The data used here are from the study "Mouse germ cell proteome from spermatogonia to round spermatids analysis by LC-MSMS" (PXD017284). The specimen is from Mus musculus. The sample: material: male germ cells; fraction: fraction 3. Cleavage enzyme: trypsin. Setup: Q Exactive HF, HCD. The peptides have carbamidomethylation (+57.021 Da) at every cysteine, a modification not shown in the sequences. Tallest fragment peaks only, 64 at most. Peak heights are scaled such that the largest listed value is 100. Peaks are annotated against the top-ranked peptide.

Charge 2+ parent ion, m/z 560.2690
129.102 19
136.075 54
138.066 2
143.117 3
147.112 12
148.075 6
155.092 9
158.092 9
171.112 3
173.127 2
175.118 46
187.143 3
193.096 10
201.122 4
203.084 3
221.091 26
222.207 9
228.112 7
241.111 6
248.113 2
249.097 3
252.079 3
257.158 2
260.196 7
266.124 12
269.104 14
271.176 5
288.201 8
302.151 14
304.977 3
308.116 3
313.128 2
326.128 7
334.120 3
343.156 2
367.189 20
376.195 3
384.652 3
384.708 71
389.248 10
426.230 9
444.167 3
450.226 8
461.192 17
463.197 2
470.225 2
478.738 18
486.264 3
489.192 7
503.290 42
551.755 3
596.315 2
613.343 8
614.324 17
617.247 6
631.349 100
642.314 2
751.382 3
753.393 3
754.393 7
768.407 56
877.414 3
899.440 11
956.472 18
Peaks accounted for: y1 +R at 175.118, y2 +L at 288.201, y3 +T at 389.248, y4 +N at 503.290, y5 +Q at 631.349, y6 +H at 768.407, y6 2+ at 384.708, y7 +M at 899.440, y7 2+ at 450.226, y8 +G at 956.472, y8 2+ at 478.738, b2 +YG at 221.091, b4 +MH at 489.192, b5 +Q at 617.247, y1-NH3 at 158.092, y2-NH3 at 271.176, y4-NH3 at 486.264, y5-H2O at 613.343, y5-NH3 at 614.324, y6-NH3 at 751.382, y6-NH3 2+ at 376.195, y8-NH3 2+ at 470.225, b2-H2O at 203.084, b3-H2O at 334.120, a2 at 193.096, a4 at 461.192, precursor-NH3 2+ at 551.755, int(MH-CO) at 241.111, int(HQ) at 266.124, int(MH) at 269.104, int(GMH) at 326.128, imm. Y at 136.075
Ranking:
* YGMHQNTLR (99%)
Modifications: none
Chemical formula: C47H74N16O14S
Theoretical neutral mass: 1118.5291 Da
Matched intensity: 78%
Cleavages seen: 8 of 8
Source protein: 60S ribosomal export protein NMD3 (Nmd3, Q99L48)
Residues: 179-187
Neutral mass: 1118.523 Da
Residues whose order the peaks leave open: none